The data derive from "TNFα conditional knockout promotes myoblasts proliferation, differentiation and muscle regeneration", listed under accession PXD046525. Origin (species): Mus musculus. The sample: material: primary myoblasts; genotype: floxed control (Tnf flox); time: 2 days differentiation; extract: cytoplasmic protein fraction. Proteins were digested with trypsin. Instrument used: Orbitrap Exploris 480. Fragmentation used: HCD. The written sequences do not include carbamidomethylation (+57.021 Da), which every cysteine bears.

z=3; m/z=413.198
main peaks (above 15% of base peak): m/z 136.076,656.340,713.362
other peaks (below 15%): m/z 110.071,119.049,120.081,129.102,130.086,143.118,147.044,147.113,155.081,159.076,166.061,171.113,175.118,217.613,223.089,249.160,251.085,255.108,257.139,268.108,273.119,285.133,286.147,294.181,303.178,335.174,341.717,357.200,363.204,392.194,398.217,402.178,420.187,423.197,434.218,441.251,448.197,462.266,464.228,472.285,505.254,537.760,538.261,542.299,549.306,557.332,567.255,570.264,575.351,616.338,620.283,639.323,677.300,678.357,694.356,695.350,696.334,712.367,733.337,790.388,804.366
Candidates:
1) YFHLGDAMQR	99%
Modifications: none | Organism: Mus musculus | Cleavage: one end was not made by the enzyme | Stretches of unproven order: none
Explained peaks: imm(Y) 136.076; imm(F) 120.081; y2 303.178; y3 434.218; y7 790.388; y6 677.300; imm(H) 110.071; y4 505.254; y1 175.118; b3 448.197; b6 733.337; y2-17 286.147; y8(2+) 464.228; int HLGD 423.197; b7 804.366; y9(2+)+i 538.261; int FHL 398.217; y9(2+) 537.760; y5 620.283; y3(2+) 217.613